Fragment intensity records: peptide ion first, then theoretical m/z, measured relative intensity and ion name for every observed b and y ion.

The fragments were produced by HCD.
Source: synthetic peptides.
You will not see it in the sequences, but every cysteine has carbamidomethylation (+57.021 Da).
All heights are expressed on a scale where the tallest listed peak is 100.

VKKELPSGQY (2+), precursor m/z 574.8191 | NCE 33
182.081	54	y(1)
228.171	20	b(2)
310.140	9	y(2)
356.266	5	b(3)
367.161	6	y(3)
391.742	3	b(7)^2
420.253	5	b(8)^2
454.193	7	y(4)
484.282	34	b(9)^2
485.308	22	b(4)
525.285	14	y(9)^2
551.246	100	y(5)
598.392	71	b(5)
664.330	17	y(6)
695.445	9	b(6)
782.477	12	b(7)
839.499	25	b(8)
921.468	41	y(8)
967.557	30	b(9)
1049.563	9	y(9)

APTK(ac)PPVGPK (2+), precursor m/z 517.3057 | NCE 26
169.097	10	b(2)
244.166	2	y(2)
270.145	4	b(3)
301.187	6	y(3)
382.737	3	y(7)^2
433.261	11	y(8)^2
440.250	18	b(4)
481.787	100	y(9)^2
497.308	3	y(5)
594.361	80	y(6)
733.424	3	b(7)
764.466	10	y(7)
790.446	2	b(8)
865.514	22	y(8)
962.567	2	y(9)

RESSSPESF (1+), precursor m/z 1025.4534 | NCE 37
166.086	22	y(1)
253.118	21	y(2)
286.151	41	b(2)
373.183	27	b(3)
382.161	12	y(3)
460.215	27	b(4)
479.214	100	y(4)
547.247	54	b(5)
566.246	18	y(5)
773.342	98	b(7)
860.374	65	b(8)

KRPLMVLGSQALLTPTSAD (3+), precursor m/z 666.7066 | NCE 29
134.045	25	y(1)
205.082	37	y(2)
285.203	3	b(2)
292.114	10	y(3)
363.228	4	b(6)^2
419.770	8	b(7)^2
448.281	2	b(8)^2
490.214	28	y(5)
491.797	4	b(9)^2
555.826	7	b(10)^2
591.262	4	y(6)
591.345	26	b(11)^2
626.381	4	b(5)
647.887	43	b(12)^2
704.429	39	b(13)^2
725.449	8	b(6)
754.953	100	b(14)^2
803.479	3	b(15)^2
838.533	6	b(7)
854.003	12	b(16)^2
895.555	3	b(8)
897.519	16	b(17)^2
933.037	5	b(18)^2
1181.682	3	b(11)
1294.766	3	b(12)

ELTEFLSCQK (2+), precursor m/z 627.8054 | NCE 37
147.113	8	y(1)
243.134	26	b(2)
275.171	21	y(2)
318.163	1	y(5)^2
344.182	7	b(3)
435.202	42	y(3)
522.234	100	y(4)
635.318	58	y(5)
782.387	70	y(6)
911.429	23	y(7)
1012.477	34	y(8)
1125.561	1	y(9)

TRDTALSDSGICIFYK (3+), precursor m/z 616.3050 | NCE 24
147.113	24	y(1)
273.138	2	b(5)^2
310.176	24	y(2)
329.680	11	b(6)^2
365.683	13	y(5)^2
373.196	11	b(7)^2
422.225	14	y(6)^2
430.709	11	b(8)^2
450.736	7	y(7)^2
457.245	26	y(3)
474.231	28	b(4)
494.252	21	y(8)^2
502.736	10	b(10)^2
545.268	62	b(5)
551.766	4	y(9)^2
559.278	8	b(11)^2
570.329	14	y(4)
595.282	9	y(10)^2
639.293	8	b(12)^2
651.824	2	y(11)^2
658.352	62	b(6)
695.835	5	b(13)^2
730.359	100	y(5)
745.384	22	b(7)
769.369	8	b(14)^2
843.443	25	y(6)
850.901	2	b(15)^2
860.411	26	b(8)
900.465	52	y(7)
947.443	8	b(9)
987.497	31	y(8)
1004.464	41	b(10)
1102.524	14	y(9)
1117.548	7	b(11)
1189.556	13	y(10)
1277.579	2	b(12)

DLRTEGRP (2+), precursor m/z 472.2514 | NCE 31
116.071	7	y(1)
229.118	3	b(2)
329.193	8	y(3)
358.196	2	y(6)^2
385.219	3	b(3)
414.738	100	y(7)^2
458.236	2	y(4)
559.283	8	y(5)
615.310	5	b(5)
672.331	2	b(6)